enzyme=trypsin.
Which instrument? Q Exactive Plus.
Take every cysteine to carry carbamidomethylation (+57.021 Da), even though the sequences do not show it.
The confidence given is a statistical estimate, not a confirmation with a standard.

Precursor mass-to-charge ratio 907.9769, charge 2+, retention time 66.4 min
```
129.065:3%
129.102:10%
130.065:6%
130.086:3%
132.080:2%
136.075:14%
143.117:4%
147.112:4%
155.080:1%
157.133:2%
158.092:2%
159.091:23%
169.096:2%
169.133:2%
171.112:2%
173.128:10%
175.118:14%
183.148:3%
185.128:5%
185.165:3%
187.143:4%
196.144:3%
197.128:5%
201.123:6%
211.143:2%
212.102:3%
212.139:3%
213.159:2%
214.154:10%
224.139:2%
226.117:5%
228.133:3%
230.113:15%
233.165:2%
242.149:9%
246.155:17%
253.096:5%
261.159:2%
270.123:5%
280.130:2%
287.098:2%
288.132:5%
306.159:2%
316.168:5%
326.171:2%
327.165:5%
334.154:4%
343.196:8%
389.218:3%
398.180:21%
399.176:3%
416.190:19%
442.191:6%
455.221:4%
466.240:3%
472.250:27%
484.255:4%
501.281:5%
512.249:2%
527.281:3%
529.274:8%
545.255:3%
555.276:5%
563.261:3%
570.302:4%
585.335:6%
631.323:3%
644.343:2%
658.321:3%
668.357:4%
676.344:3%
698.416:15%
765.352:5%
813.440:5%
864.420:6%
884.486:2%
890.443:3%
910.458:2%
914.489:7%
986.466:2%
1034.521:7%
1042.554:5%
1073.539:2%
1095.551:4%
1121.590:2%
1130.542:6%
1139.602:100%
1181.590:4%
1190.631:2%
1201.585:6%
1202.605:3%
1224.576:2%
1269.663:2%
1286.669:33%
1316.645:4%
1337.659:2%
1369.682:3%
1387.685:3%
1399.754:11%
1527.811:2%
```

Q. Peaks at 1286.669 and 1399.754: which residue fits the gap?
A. The spacing comes out at 113.085. That corresponds to leucine or isoleucine (L/I), residue mass 113.084.

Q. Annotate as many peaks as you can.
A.
y1 175.118
y2 246.155
y4 472.250
y5 585.335
y6 698.416
y7 813.440
y8 914.489
y9 1042.554
y10 1139.602
y10²⁺ 570.302
y11 1286.669
y12 1399.754
y13 1527.811
b2 288.132
b3 416.190
b4 529.274
b5 676.344
y1-NH3 158.092
y4-NH3 455.221
y10-H2O 1121.590
b2-H2O 270.123
b3-H2O 398.180
b4-NH3 512.249
a4 501.281
int. IP-CO 183.148
int. IP 211.143
int. TQ-H2O 212.102
int. QI-CO 214.154
int. PQ 226.117
int. TQ 230.113
int. IF-CO 233.165
int. QI 242.149
int. IF 261.159
int. PQT 327.165
int. TQI 343.196
int. QIF 389.218
int. PQTD 442.191
int. PQTDI 555.276
int. PQTDII 668.357
immonium W 159.091

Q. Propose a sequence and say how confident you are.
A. WTQIFPQTDIIPEAR
Posterior probability: 0.99

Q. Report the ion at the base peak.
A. Ion y10 is the peak at m/z 1139.602: the last 10 residues (PQTDIIPEAR), charge 1+.

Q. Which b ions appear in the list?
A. b2, b3, b4 and b5.